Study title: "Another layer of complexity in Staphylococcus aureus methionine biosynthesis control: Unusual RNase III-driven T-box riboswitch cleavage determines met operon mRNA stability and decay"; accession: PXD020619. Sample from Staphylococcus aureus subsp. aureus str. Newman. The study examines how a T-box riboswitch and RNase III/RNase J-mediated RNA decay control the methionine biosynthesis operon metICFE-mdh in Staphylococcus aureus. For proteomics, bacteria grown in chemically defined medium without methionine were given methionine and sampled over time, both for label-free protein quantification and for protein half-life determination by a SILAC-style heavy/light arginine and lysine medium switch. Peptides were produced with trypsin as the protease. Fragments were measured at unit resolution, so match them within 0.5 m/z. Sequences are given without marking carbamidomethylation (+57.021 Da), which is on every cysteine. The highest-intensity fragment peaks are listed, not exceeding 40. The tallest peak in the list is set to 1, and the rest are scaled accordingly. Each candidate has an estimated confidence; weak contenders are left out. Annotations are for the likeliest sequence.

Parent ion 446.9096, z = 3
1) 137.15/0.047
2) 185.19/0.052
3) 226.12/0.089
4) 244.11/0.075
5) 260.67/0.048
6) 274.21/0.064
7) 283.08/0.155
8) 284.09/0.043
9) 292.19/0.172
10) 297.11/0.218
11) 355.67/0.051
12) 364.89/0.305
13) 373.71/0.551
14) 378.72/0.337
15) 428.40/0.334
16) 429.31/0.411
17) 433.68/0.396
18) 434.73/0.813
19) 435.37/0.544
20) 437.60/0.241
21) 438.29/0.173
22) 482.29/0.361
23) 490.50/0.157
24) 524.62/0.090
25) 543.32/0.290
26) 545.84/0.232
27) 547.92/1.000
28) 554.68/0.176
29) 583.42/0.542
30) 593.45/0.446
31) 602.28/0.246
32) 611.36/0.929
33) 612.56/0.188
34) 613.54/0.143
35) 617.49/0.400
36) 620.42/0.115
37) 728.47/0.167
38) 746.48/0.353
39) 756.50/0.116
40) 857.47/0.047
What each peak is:
y4	482.29
y5 +T	583.42
y5++	292.19
y6 +Y	746.48
y6++	373.71
y7++ +E	438.29
y10++ +K(+8.01)DL	620.42
b5	593.45
b5++	297.11
b6 +Y	756.50
b6++	378.72
b7++ +T	429.31
b9++ +NH	554.68
b10++ +L	611.36
y9-H2O++	543.32
b9-H2O++	545.84
y6-H2O or a6	728.47
Peptide candidates:
1. VK(+8.01)DLEYTNHLV [almost certain, 99%]
Formula: C54[13C]6H95N13[15N]2O19 | Calculated mass: 1337.7071 Da | Mass error: -0.1 ppm | Intensity explained: 50% | Bonds covered: 7 of 10 | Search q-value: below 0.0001 | Protein match: Aldo/keto reductase family protein (NWMN_1408, A0A0H3K8Q3) | Position in protein: 292-302 | Neutral mass: 1337.707 Da | Residues whose order the peaks leave open: K2-L4, N8-H9